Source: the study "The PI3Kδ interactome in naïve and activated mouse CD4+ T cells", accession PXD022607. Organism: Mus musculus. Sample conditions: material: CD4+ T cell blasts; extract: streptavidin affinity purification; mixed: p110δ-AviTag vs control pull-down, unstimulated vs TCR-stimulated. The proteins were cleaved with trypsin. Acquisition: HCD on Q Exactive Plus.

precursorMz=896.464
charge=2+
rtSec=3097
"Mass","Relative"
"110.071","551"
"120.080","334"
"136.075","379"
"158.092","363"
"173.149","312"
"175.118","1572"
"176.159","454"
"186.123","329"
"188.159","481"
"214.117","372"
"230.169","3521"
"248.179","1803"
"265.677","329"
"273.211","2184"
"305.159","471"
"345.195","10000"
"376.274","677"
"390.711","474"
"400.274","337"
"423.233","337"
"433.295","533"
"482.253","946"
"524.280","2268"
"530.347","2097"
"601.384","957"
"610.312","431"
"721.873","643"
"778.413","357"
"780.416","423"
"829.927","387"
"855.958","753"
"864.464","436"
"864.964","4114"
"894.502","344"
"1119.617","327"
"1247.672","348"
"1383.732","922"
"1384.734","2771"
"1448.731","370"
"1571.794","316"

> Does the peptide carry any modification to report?
Yes, the peptide bears a TMT 6/10/11-plex tag on the N-terminus, deamidation on N1 and oxidation on M8.

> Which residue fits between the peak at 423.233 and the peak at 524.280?
gap=101.047; residue=threonine (T); residue mass=101.048

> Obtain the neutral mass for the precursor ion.
1790.913 Da, obtained as 2 × (m/z − 1.00728).

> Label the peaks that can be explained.
175.118 is y1+ +R | 423.233 is y3+ +TF | 524.280 is y4+ +T | 345.195 is b1+ +[TMT6plex]-N[Deamidated] | 482.253 is b2+ +H | 610.312 is b3+ +Q | 780.416 is b5+ +GL | 158.092 is y1-NH3+ | 305.159 is y2-NH3+ | 1383.732 is y12-CH4SO+ | 864.464 is p-CH4SO++ | 110.071 is Imm-H | 120.080 is Imm-F | 230.169 is tag ion

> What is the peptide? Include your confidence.
- [TMT6plex]-N[Deamidated]HQGLLLM[Oxidation]DTTFR (near certain)

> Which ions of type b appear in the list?
b1, b2, b3 and b5.

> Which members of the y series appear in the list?
y1, y3 and y4.